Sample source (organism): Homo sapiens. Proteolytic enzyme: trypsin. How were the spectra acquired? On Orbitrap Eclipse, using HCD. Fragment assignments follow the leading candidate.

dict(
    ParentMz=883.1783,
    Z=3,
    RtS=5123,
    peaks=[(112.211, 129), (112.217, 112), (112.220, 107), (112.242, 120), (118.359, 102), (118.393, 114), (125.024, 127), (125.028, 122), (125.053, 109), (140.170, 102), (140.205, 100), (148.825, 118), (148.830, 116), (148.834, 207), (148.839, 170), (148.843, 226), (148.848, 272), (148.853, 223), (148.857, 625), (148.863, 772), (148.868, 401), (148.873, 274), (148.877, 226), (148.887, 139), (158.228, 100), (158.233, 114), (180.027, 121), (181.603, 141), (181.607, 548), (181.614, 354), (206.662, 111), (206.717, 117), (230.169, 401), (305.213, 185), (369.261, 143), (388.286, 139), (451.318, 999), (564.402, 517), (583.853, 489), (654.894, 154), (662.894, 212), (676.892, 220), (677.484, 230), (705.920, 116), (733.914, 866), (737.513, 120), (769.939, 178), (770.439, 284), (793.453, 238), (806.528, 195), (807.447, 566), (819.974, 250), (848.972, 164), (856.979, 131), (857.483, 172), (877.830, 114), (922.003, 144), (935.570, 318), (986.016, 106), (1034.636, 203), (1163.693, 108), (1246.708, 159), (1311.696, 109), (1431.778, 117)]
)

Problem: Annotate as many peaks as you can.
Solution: cleaved tag (305.213); b(1)^2 (369.261); y(1) (451.318); y(2) (564.402); b(5)^2 (583.853); b(6)^2 (676.892); y(3) (677.484); b(7)^2 (733.914); b(1) (737.513); y(4) (806.528); b(8)^2 (807.447); b(9)^2 (856.979); b(9)^2 iso1 (857.483); y(5) (935.570); b(11)^2 (986.016); y(6) (1034.636); y(7)-H2O (1163.693)

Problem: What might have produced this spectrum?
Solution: (+304.21)-K(+304.21)VESNWNFVEELLK(+304.21) (confidence 0.99)

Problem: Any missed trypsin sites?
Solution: Count: 1. Location: after K1.

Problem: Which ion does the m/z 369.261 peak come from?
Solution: mz=369.261; ion=b(1)^2; description=the first residue (K), charge 2+

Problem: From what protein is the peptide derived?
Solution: Protein MMS22-like (MMS22L, Q6ZRQ5), residues 375 to 388.